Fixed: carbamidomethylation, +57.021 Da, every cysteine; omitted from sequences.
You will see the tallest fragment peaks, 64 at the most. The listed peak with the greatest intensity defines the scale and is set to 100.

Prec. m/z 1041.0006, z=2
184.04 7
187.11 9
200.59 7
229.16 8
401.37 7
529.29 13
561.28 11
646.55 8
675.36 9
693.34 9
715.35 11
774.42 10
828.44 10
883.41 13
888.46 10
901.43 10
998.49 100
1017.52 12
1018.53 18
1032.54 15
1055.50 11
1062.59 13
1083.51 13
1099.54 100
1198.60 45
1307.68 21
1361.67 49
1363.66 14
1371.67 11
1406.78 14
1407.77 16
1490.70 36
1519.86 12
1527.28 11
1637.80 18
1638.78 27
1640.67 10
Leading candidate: LGSWFEYVTPWADRWPA (99%)
Elemental formula: C102H133N23O25; Monoisotopic mass: 2079.9843 Da; Mass error: +1.1 ppm; Matched intensity: 58%; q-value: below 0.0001; Protein match: 6-aminohexanoate-cyclic-dimer hydrolase (nylA1, A0A0D8FVF4); Position in protein: 458-474; Species: Ferrimicrobium acidiphilum; Observed mass: 2079.987 Da; Specificity: one end was not made by the enzyme; Residues whose order the peaks leave open: L1-W4, A12-D13, R14-W15, P16-A17
Assignments:
184.04 7 unassigned
187.11 9 y2
200.59 7 unassigned
229.16 8 unassigned
401.37 7 unassigned
529.29 13 y4
561.28 11 unassigned
646.55 8 unassigned
675.36 9 unassigned
693.34 9 unassigned
715.35 11 y6
774.42 10 unassigned
828.44 10 unassigned
883.41 13 b7
888.46 10 unassigned
901.43 10 y7
998.49 100 y8
1017.52 12 unassigned
1018.53 18 unassigned
1032.54 15 unassigned
1055.50 11 unassigned
1062.59 13 unassigned
1083.51 13 b9
1099.54 100 y9
1198.60 45 y10
1307.68 21 unassigned
1361.67 49 y11
1363.66 14 unassigned
1371.67 11 unassigned
1406.78 14 unassigned
1407.77 16 unassigned
1490.70 36 y12
1519.86 12 unassigned
1527.28 11 unassigned
1637.80 18 y13
1638.78 27 unassigned
1640.67 10 unassigned

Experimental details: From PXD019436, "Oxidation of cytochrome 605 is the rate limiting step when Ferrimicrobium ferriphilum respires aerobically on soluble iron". Organism of origin: Ferrimicrobium acidiphilum DSM 19497. Sample conditions: strain: DSM 19497; material: cells. Protease: trypsin. Spectra were acquired by HCD fragmentation; the instrument was Orbitrap Fusion.